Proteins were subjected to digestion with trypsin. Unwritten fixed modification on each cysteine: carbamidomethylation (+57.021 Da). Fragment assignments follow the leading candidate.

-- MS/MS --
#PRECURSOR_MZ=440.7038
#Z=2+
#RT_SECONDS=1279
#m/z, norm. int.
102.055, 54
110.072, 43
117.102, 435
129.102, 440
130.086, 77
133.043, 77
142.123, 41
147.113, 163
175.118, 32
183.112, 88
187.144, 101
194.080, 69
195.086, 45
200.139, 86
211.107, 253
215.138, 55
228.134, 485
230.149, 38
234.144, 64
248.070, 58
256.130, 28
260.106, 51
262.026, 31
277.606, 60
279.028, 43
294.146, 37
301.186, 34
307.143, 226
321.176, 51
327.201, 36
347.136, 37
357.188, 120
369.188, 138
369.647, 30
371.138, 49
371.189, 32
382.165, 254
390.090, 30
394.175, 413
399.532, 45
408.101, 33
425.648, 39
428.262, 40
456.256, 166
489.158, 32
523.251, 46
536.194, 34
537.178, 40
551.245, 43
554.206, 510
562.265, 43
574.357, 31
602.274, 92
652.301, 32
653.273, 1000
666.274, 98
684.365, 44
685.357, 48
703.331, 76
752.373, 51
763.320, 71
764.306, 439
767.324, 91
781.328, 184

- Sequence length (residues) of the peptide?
  7 residues in total.

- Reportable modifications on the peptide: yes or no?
  Modifications to report: none.

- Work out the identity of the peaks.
  y1 = 147.113; y2 = 307.143; y3 = 394.175; y4 = 554.206; y4 2+ = 277.606; y5 = 653.273; y6 = 781.328; b2 = 228.134; b3 = 327.201; y1-H2O = 129.102; y1-NH3 = 130.086; y4-H2O = 536.194; y4-NH3 = 537.178; y6-H2O = 763.320; y6-NH3 = 764.306; y6-H2O 2+ = 382.165; b2-NH3 = 211.107; a2 = 200.139; CS internal = 248.070; VC internal = 260.106; VCS internal = 347.136; CSC-H2O internal = 390.090; CSC internal = 408.101; imm C(cam) = 133.043

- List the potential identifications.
  VQVCSCK, high
Apparently also in the isolation window: RAEVLDSTKSSK [z=3] - y2 = 234.144; y3 = 321.176; b3 = 357.188; b4 = 456.256; b6 = 684.365; y7 = 752.373